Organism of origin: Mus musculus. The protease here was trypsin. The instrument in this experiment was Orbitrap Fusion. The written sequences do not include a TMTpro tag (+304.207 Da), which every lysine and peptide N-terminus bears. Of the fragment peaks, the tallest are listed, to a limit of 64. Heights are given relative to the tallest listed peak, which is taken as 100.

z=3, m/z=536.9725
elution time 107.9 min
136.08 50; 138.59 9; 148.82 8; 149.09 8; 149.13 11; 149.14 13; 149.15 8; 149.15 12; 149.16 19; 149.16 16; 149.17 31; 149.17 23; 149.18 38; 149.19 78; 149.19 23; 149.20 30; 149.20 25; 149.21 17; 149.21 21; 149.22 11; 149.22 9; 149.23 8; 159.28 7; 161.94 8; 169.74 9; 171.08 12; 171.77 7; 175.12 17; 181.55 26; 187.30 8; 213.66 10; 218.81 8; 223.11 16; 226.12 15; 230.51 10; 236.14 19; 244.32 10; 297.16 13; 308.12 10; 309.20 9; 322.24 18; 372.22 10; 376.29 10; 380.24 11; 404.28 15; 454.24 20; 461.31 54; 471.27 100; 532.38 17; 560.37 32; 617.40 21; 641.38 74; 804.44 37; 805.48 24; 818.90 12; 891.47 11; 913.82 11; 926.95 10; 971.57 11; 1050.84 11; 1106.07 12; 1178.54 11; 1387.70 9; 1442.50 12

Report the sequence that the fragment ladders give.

Precursor neutral mass is 1607.896 Da (m/z 536.9725, charge state 3+).

y ladder, read from the C-terminal end, beginning with water plus a proton (19.018):
y1 175.12: +156.10 = R
y? 471.27: +296.15 = unidentified residues
y? 641.38: +170.11 = perhaps A + V, or G + L/I (order unknown)
y? 804.44: +163.06 = Y
y? 891.47: +87.03 = S
Remainder from the last y ion to MH+: 717.43 = unidentified residues

b ladder from the N-terminus, baseline proton = 1.007:
b1 404.28: +403.27 = V with the terminal +304.21
b2 461.31: +57.03 = G
b3 560.37: +99.06 = V
b4 617.40: +57.03 = G
b6 805.48: +188.08 = perhaps G + M, or S + T (order unknown)

b 617.40 plus y 891.47 differs from the neutral mass plus two protons by 101.04 = T

Combined: VGVGTSY[gap 170.11][gap 296.15]R. These steps give only the mass of each gap.

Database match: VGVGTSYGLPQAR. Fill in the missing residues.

Gap 170.11 -> GL (170.106)
Gap 296.15 -> PQA (296.148)
Peptide mass: 1607.896 Da (calculated).

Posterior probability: 99%
Assigned peaks: Y immonium = 136.08; y1+ = 175.12; int. PQ = 226.12; y4++ = 236.14; int. PQA = 297.16; int. SYG = 308.12; a1+ = 376.29; b1+ = 404.28; y4-NH3+ = 454.24; b2+ = 461.31; y4+ = 471.27; a3+ = 532.38; b3+ = 560.37; b4+ = 617.40; y6+ = 641.38; y7+ = 804.44; b6+ = 805.48; y8+ = 891.47